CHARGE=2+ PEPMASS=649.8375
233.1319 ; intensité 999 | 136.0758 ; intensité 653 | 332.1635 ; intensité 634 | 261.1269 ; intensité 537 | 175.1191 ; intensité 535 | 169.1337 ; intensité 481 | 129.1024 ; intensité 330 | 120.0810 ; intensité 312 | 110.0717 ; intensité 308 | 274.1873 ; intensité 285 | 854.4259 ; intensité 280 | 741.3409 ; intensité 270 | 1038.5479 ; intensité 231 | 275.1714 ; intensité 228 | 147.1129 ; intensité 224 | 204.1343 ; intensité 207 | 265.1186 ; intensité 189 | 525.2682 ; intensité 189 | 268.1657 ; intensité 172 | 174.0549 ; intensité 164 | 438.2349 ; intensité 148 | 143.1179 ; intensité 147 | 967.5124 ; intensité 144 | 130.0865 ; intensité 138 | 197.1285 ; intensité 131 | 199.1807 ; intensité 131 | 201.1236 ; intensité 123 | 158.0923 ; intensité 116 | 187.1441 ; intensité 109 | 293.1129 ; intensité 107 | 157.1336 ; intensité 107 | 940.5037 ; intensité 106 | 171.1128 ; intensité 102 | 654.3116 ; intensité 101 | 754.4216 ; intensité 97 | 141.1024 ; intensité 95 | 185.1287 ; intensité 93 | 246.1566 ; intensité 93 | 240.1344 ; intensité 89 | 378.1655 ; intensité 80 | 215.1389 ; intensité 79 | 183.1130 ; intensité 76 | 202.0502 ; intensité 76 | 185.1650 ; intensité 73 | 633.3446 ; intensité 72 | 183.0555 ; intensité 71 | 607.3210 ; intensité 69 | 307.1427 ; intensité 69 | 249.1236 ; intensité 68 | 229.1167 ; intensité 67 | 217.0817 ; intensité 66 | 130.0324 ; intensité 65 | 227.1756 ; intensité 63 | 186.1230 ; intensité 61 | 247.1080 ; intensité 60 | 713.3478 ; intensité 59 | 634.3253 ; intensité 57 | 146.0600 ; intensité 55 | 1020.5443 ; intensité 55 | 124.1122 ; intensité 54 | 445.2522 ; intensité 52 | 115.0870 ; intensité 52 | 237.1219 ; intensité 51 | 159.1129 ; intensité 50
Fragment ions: 129.10 = y1-H2O, 130.09 = y1-NH3, 136.08 = immonium Y, 147.11 = y1, 157.13 = internal-IA-CO, 183.11 = internal-LS-H2O, 185.13 = internal-IA, 186.12 = y2-H2O, 197.13 = b2-CH4SO, 199.18 = internal-IL-CO, 201.12 = internal-LS, 204.13 = y2, 217.08 = internal-SE, 227.18 = internal-IL, 233.13 = a2, 261.13 = b2, 268.17 = b3-CH4SO, 275.17 = y3, 332.16 = b3, 438.23 = y4, 445.25 = b4, 525.27 = y5, 654.31 = y6, 741.34 = y7, 854.43 = y8, 967.51 = y9, 1020.54 = y10-H2O, 1038.55 = y10
Top hit: M[Oxidation]IAILSESYAGK
Est. probability: 0.99
Mods: oxidation on M1 | Molecular formula: C57H95N13O19S | Calculated monoisotopic mass: 1297.6588 Da | Explained intensity: 59% | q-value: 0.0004 | Precursor neutral mass: 1297.660 Da

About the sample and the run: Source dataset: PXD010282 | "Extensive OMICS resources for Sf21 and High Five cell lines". Organisms in this study: Spodoptera frugiperda and Trichoplusia ni. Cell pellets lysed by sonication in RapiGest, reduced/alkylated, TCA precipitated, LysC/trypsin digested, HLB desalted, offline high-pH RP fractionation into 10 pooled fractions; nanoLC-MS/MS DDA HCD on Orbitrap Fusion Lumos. Experimental condition: strain: Sf21; material: cells; extract: tryptic peptides, high pH reversed-phase prefractionated; method: MaxQuant Andromeda peak list, HCD FTMS. Proteins were subjected to digestion with trypsin. Peaks come from MaxQuant's processed lists, in which most multiply charged fragments are given as 1+.